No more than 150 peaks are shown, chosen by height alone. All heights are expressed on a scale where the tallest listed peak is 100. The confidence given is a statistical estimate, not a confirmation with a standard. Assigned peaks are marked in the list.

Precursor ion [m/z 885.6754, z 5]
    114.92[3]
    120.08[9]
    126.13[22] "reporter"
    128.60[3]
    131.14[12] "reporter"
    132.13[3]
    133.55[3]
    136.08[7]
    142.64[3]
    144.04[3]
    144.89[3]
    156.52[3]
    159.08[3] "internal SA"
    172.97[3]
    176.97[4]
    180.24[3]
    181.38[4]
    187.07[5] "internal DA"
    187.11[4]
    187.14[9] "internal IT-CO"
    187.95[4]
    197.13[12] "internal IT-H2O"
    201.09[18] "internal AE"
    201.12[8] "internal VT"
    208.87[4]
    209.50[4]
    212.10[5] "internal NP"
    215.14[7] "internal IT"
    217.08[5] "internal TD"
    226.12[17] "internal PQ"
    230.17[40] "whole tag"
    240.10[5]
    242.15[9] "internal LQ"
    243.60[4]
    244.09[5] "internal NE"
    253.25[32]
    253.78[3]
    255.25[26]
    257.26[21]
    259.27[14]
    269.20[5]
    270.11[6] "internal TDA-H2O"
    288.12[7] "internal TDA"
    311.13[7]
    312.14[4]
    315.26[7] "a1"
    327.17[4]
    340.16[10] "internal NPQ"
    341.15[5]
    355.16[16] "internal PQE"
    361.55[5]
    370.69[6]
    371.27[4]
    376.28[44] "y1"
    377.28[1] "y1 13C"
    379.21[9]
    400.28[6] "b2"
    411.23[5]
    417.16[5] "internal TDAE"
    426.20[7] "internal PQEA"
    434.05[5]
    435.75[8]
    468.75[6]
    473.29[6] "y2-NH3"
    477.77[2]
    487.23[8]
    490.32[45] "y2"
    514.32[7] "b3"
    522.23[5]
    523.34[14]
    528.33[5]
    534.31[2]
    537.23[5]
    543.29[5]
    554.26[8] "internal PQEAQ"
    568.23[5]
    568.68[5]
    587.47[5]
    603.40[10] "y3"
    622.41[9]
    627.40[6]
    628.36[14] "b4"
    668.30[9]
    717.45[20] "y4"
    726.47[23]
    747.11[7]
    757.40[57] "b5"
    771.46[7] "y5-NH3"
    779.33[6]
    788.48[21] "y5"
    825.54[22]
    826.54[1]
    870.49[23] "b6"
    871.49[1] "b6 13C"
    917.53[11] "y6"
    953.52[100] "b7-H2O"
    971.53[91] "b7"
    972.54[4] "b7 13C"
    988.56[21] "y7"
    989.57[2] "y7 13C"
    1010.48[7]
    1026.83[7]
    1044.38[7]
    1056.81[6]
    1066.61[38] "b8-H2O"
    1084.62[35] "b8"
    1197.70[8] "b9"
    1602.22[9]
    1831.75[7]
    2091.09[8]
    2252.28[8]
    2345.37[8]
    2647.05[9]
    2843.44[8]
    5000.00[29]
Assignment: (tmt)-IGNNEITILVTDAESASDINPQEAQQTLQIAEANLNK(tmt)
Reliability: fairly high, 90%
Calculated monoisotopic mass: 4423.3124 Da | Intensity explained: 62% | Backbone bonds with an ion: 15 of 36 | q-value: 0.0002 | Residues whose order the peaks leave open: I1-G2, V10-I30

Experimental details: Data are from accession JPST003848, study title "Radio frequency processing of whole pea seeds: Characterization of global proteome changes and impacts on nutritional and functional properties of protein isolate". The origin of the sample is Lathyrus oleraceus subsp. oleraceus. Sample conditions: material: seed protein isolate. Proteins were cut into peptides with trypsin. The instrument was Q Exactive.